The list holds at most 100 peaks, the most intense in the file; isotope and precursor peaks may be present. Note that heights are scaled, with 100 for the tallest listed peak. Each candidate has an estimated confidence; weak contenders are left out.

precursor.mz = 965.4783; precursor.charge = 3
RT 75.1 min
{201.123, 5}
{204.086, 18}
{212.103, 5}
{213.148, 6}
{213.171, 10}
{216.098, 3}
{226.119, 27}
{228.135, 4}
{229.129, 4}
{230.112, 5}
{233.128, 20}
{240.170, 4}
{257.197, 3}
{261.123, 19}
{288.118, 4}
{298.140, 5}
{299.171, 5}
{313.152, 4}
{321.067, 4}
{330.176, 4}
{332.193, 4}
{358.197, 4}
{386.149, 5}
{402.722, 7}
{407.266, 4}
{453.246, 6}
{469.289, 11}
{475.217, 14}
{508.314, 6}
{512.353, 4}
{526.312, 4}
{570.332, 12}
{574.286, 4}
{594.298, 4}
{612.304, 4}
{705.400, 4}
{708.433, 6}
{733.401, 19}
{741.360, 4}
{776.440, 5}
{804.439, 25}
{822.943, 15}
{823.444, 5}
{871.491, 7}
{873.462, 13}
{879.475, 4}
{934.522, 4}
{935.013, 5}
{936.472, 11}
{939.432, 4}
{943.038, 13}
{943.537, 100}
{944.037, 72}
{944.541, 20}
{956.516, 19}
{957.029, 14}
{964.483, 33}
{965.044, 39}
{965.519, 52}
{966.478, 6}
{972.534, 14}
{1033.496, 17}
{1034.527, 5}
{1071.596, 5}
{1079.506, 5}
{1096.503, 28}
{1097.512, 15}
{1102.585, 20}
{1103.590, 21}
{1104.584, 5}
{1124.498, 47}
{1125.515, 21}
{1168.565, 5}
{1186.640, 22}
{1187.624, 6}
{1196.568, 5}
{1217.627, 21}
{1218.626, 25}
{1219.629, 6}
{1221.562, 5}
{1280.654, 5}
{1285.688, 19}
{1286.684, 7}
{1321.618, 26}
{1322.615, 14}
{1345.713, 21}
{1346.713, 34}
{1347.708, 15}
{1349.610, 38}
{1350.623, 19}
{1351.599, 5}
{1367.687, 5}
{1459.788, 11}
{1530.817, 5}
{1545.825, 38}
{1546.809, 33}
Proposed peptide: RNVVTYAC(cam)C(cam)PQPYVDVTYTVTFIK [very high]
Modified residues: carbamidomethylation on C8 and carbamidomethylation on C9
Chemical formula: C131H200N32O38S2
Error: -0.4 ppm
Taxon: Dreissena polymorpha
Precursor neutral mass: 2893.413 Da
Order taken from the database: R1-V4, P12-V14, T19-V20, F22-K24
Peak annotations:
m/z 1124.498: b9
m/z 1545.825: y13
m/z 1349.610: b11
m/z 1096.503: a9
m/z 1321.618: a11
m/z 804.439: b7
m/z 1186.640: y10
m/z 1350.623: b11 13C
m/z 733.401: b6
m/z 1097.512: a9 13C
m/z 1322.615: a11 13C
m/z 972.534: y8
m/z 475.217: internal PYVD
m/z 570.332: b5
m/z 469.289: b4
m/z 871.491: y7
m/z 402.722: b7(2+)
m/z 708.433: y6
m/z 508.314: y4
m/z 1221.562: b10
m/z 1071.596: y9
m/z 386.149: internal C(cam)PQ
m/z 776.440: a7
m/z 407.266: y3
m/z 574.286: internal PYVDV
m/z 705.400: a6
m/z 358.197: b6-18(2+)

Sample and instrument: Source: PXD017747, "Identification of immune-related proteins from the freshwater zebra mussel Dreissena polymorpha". Sample source (organism): Dreissena polymorpha. Cleavage enzyme: trypsin. Acquisition instrument: Q Exactive HF.